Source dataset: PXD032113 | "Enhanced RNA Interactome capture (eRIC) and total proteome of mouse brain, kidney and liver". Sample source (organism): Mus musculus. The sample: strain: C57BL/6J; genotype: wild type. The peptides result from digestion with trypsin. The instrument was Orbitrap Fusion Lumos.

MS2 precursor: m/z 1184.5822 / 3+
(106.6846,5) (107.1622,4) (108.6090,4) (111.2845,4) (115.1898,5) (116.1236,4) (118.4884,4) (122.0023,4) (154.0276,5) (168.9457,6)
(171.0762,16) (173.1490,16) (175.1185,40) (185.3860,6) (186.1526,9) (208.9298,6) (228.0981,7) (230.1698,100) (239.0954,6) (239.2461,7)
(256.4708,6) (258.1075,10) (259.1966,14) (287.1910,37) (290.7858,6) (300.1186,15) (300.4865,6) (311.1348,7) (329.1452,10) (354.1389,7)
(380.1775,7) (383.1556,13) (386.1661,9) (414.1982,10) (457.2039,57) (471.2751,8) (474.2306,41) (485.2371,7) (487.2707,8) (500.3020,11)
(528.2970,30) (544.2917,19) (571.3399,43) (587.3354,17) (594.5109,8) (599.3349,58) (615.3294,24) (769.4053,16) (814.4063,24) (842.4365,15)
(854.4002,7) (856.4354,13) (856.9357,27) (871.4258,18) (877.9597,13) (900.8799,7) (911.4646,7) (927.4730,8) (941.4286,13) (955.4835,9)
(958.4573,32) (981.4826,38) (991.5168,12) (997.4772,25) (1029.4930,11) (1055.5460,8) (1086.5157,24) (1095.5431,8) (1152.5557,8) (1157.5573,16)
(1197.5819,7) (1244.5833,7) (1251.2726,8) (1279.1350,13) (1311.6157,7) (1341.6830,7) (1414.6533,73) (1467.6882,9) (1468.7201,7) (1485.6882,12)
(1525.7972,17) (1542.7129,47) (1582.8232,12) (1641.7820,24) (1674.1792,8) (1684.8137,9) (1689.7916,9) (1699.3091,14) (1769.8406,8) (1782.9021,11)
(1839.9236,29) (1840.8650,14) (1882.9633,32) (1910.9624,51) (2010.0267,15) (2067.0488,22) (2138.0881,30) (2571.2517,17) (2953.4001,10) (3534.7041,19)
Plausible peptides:
  (+229.16)-GPSGAP(+15.99)GP(+15.99)DGNK(+229.16)GEAGAVGAP(+15.99)GSAGASGP(+15.99)GGLP(+15.99)GER, likely
Precursor neutral mass: 3550.725 Da
Assignments:
- int P(+15.99)G, 171.08
- y1, 175.12
- int GP(+15.99)G, 228.10
- cleaved tag, 230.17
- int GEA, 258.11
- a1, 259.20
- b1, 287.19
- int P(+15.99)GE, 300.12
- int SGAP(+15.99), 329.15
- int P(+15.99)GSAG, 386.17
- y4-NH3, 457.20
- b3, 471.28
- y4, 474.23
- a4, 500.30
- b4, 528.30
- a5, 571.34
- b5, 599.33
- b7, 769.41
- y8, 814.41
- y9-NH3, 854.40
- b14^2, 856.44
- b14^2 13C, 856.94
- y9, 871.43
- b16-H2O^2, 911.46
- y10-NH3, 941.43
- y10, 958.46
- b9, 997.48
- y11, 1029.49
- y12, 1086.52
- y13, 1157.56
- y14, 1244.58
- y16, 1414.65
- y17-H2O, 1467.69
- y17, 1485.69
- b12, 1525.80
- y18, 1542.71
- b13, 1582.82
- y19, 1641.78
- y21, 1769.84
- b15, 1782.90
- b16, 1839.92
- y22, 1840.87
- a17, 1882.96
- b17, 1910.96
- b18, 2010.03
- b19, 2067.05
- b20, 2138.09
- y31, 2953.40